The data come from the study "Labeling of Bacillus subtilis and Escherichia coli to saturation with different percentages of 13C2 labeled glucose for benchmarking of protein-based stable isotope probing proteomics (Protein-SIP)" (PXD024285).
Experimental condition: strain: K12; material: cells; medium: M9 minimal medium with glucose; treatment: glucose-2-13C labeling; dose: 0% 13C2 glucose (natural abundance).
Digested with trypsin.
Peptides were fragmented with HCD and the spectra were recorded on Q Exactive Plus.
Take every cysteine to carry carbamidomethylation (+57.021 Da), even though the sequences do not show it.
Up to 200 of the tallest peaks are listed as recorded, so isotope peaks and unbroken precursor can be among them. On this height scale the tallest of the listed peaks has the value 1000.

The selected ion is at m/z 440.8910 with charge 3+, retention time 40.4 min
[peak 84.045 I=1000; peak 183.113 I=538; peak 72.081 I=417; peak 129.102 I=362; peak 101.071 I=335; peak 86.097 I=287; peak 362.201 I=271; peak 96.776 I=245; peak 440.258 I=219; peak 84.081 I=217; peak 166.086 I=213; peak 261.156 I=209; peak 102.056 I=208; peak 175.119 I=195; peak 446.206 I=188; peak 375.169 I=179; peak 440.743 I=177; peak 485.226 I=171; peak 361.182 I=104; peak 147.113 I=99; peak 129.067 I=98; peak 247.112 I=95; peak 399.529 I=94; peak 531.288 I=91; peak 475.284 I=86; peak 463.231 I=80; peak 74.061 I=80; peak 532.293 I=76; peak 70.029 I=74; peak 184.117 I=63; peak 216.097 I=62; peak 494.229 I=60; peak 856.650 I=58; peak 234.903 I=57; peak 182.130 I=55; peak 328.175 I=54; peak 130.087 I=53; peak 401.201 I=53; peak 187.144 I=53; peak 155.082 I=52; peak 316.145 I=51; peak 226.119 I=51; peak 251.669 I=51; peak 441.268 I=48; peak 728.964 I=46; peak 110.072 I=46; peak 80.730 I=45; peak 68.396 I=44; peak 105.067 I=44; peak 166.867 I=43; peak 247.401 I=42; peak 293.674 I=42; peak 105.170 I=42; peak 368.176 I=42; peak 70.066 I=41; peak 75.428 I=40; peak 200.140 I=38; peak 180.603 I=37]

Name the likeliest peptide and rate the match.
VM(ox)QAQGSQLTNK, 0.99

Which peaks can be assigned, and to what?
72.081  immonium V
74.061  y1^2
84.045  immonium Q-NH3
84.081  immonium K-NH3
86.097  immonium L/I
101.071  immonium Q
129.102  y1-H2O
130.087  y1-NH3
147.113  y1
183.113  b2-CH4SO
184.117  b2-CH4SO M+1
247.112  b2
261.156  y2
362.201  y3
375.169  b3
446.206  b4
475.284  y4